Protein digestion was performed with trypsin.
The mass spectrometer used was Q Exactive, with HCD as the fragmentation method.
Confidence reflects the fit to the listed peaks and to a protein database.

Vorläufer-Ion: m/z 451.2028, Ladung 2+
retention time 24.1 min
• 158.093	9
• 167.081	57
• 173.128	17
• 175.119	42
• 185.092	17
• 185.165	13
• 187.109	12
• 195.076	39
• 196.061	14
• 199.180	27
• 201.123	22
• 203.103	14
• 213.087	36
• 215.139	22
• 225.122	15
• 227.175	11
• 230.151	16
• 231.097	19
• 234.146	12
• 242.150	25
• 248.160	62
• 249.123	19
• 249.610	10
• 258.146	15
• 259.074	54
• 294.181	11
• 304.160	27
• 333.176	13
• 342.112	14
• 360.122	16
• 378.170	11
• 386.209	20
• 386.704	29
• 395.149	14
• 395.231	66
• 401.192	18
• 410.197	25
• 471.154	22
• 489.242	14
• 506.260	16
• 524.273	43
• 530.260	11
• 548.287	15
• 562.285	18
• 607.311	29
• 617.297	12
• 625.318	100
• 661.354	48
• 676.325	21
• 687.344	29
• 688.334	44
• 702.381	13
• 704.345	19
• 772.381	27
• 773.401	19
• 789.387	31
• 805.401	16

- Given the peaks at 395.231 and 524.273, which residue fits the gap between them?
  The spacing of 129.042 matches glutamate (E), whose residue mass is 129.043.

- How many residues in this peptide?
  Length: 7 residues.

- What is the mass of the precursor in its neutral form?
  By the relation M = (m/z − 1.00728) × 2, M is 900.391 Da.

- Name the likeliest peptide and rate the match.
  * EM[Oxidation]TEFTK - 0.99

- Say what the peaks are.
  213.087 b2-CH4SO; 230.151 y2-H2O; 248.160 y2; 259.074 b2-H2O; 304.160 y5-H2O(2+); 360.122 b3-H2O; 378.170 y6-NH3(2+); 395.231 y3; 506.260 y4-H2O; 524.273 y4; 607.311 y5-H2O; 625.318 y5

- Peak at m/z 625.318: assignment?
  The peak at m/z 625.318 belongs to y5, i.e. the last 5 residues (TEFTK), charge 1+.

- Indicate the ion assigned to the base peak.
  m/z 625.318 is labelled y5, which refers to the last 5 residues (TEFTK), charge 1+.

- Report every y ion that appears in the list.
  y2, y3, y4 and y5.